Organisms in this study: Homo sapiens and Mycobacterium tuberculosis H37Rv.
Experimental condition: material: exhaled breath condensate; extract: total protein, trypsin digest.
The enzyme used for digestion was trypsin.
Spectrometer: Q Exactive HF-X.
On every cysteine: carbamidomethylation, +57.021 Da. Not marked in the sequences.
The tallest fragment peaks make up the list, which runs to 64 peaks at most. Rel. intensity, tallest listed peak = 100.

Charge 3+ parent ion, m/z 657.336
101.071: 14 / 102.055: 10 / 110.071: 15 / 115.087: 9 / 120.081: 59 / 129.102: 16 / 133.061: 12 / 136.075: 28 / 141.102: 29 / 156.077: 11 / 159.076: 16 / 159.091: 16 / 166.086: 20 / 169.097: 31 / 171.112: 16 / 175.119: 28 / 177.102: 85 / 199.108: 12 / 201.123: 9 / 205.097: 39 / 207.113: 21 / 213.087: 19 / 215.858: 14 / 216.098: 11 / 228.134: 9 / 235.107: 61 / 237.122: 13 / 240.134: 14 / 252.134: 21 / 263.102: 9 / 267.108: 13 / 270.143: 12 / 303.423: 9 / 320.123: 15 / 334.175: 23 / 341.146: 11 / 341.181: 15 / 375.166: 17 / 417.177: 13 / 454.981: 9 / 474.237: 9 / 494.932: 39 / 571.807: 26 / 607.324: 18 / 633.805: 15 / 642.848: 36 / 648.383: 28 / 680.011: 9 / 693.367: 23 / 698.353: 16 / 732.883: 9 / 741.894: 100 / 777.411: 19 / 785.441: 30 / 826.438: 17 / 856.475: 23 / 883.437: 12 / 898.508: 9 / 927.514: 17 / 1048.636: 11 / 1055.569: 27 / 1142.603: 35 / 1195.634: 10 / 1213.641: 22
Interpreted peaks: 175.119 is y1 +R | 648.383 is y6 | 785.441 is y7 +H | 856.475 is y8 +A | 927.514 is y9 +A | 1055.569 is y11 +GA | 1142.603 is y12 +S | 571.807 is y12²⁺ | 1213.641 is y13 +A | 607.324 is y13²⁺ | 642.848 is y14²⁺ +A | 693.367 is y15²⁺ +T | 741.894 is y16²⁺ +P | 777.411 is y17²⁺ +A | 205.097 is b2 +GF | 320.123 is b3 +D | 417.177 is b4 +P | 1195.634 is y13-H2O | 732.883 is y16-H2O²⁺ | 177.102 is a2 | 141.102 is PA-CO internal | 159.076 is AS internal | 169.097 is PA internal | 171.112 is VA internal | 199.108 is PT internal | 213.087 is DP internal | 216.098 is ASG internal | 228.134 is GVA internal | 235.107 is FD-CO internal | 252.134 is APT-H2O internal | 263.102 is FD internal | 270.143 is APT internal | 341.181 is APTA internal | 110.071 is immonium H | 120.081 is immonium F
Rank 1: GFDPAPTAASGAAAHGVAVFR (firm, 99%)
Elemental formula: C88H132N26O26 | Calculated monoisotopic mass: 1968.9806 Da | Observed mass: 1968.986 Da